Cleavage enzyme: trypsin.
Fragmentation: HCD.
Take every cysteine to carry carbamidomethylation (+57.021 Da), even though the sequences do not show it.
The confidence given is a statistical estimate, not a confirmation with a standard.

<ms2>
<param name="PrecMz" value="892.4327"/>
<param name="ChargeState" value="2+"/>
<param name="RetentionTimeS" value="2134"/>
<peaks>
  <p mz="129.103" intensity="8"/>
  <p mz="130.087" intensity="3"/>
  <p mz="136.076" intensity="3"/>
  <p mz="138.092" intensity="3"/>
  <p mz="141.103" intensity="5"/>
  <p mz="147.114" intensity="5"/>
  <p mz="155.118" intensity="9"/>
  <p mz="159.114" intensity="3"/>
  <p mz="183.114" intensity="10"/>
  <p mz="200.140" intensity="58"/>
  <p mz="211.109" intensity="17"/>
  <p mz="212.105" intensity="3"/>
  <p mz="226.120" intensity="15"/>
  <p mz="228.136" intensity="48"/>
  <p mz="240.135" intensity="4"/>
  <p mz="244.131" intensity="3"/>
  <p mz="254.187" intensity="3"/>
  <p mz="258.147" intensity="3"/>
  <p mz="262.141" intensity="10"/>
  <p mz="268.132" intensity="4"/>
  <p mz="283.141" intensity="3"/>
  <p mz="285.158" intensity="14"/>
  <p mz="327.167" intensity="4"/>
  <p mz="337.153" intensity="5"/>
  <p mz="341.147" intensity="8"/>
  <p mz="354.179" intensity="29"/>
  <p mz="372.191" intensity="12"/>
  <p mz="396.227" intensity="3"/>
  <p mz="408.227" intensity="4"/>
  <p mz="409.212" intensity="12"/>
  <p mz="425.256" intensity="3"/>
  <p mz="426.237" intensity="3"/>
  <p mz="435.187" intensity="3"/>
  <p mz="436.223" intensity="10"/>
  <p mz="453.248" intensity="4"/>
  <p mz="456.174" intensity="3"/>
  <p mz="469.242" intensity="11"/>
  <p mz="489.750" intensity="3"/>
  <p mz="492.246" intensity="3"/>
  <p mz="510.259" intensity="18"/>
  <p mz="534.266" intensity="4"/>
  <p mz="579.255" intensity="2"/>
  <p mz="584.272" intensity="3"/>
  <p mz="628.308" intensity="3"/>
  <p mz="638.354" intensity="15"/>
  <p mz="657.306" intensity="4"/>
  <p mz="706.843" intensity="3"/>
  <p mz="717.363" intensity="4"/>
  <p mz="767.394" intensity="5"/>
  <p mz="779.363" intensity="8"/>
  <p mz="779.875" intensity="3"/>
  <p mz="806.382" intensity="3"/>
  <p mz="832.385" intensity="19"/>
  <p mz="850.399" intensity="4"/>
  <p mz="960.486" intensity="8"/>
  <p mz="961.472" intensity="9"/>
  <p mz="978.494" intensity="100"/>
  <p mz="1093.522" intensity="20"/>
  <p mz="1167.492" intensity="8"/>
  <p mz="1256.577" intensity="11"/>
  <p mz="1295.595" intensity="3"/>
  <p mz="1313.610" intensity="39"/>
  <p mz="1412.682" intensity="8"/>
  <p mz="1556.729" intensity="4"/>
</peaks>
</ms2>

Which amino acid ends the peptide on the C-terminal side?
Lysine, K.

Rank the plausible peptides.
- NLGSVGYDPNEKTFDK	0.99

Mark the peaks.
147.11 [y1]; 262.14 [y2]; 409.21 [y3]; 510.26 [y4]; 638.35 [y5]; 767.39 [y6]; 978.49 [y8]; 489.75 [y8^2+]; 1093.52 [y9]; 1256.58 [y10]; 1313.61 [y11]; 657.31 [y11^2+]; 1412.68 [y12]; 706.84 [y12^2+]; 1556.73 [y14]; 228.14 [b2]; 285.16 [b3]; 372.19 [b4]; 129.10 [y1-18]; 130.09 [y1-17]; 244.13 [y2-18]; 492.25 [y4-18]; 960.49 [y8-18]; 961.47 [y8-17]; 1295.60 [y11-18]; 211.11 [b2-17]; 268.13 [b3-17]; 354.18 [b4-18]; 453.25 [b5-18]; 200.14 [a2]; 212.11 [int PN]; 240.14 [int EK-18]; 258.15 [int EK]; 341.15 [int PNE]; 435.19 [int VGYD]; 456.17 [int DPNE]; 469.24 [int PNEK]; 717.36 [int PNEKTF]; 136.08 [Y immonium]

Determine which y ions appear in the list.
y1, y2, y3, y4, y5, y6, y8, y9, y10, y11, y12 and y14.

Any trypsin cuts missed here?
The enzyme failed to cut after K12, giving a count of 1.

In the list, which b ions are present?
b2, b3 and b4.